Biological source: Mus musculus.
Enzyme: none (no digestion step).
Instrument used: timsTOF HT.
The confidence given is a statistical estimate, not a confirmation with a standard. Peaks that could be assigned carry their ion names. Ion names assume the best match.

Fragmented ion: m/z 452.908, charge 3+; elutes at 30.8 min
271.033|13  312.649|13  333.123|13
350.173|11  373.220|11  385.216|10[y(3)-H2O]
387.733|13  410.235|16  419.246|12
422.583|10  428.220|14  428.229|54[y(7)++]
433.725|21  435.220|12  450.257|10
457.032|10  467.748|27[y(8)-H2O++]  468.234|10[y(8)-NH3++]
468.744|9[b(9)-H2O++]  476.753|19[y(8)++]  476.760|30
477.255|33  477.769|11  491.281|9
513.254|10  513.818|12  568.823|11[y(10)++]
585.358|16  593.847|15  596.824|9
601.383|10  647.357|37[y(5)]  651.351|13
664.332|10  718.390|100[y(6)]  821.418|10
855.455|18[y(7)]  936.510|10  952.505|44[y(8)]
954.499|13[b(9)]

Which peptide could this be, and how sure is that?
GYALPHAIMRLD
Assignment confidence: 0.99

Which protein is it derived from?
Actin, alpha skeletal muscle (Acta1, P68134), residues 170 to 181 (shared; other genes: 4).

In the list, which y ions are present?
y5, y6, y7, y8 and y10.

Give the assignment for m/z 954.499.
The m/z 954.499 peak is b(9), meaning the first 9 residues (GYALPHAIM), charge 1+.